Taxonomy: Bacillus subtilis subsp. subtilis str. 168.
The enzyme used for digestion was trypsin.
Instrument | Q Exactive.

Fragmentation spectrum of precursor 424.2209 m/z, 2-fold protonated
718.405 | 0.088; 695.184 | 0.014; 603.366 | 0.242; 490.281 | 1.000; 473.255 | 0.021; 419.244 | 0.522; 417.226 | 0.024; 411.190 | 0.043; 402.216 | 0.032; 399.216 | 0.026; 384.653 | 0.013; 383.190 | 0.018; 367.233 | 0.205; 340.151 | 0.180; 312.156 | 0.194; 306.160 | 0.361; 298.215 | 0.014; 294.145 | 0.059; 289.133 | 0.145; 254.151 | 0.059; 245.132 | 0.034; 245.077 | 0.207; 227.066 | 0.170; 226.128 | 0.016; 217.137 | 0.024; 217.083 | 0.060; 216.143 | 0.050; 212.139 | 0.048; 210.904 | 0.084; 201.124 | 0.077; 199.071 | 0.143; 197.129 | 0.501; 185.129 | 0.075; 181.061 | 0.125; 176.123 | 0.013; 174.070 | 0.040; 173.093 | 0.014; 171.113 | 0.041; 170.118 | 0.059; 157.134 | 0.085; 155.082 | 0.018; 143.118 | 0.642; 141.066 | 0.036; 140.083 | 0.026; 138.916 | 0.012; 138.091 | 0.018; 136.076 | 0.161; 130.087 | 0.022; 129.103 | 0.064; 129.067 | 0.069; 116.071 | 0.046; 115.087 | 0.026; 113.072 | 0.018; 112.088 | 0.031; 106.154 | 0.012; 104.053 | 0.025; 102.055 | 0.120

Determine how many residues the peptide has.
Number of residues: 7.

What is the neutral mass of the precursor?
846.427 Da, from (m/z − 1.00728) × 2.

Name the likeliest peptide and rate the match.
EDIALMR
Estimated probability: 98%

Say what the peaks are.
102.055 -> a1 | 104.053 -> immonium M | 112.088 -> immonium R-NH3 | 157.134 -> internal IA-CO | 185.129 -> internal IA | 217.083 -> a2 | 217.137 -> internal LM-CO | 227.066 -> b2-H2O | 245.077 -> b2 | 245.132 -> internal LM | 289.133 -> y2-NH3 | 298.215 -> internal IAL | 306.160 -> y2 | 340.151 -> b3-H2O | 402.216 -> y3-NH3 | 411.190 -> b4-H2O | 419.244 -> y3 | 473.255 -> y4-NH3 | 490.281 -> y4 | 603.366 -> y5

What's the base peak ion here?
m/z 490.281 is due to y4, that is, the last 4 residues (ALMR), charge 1+.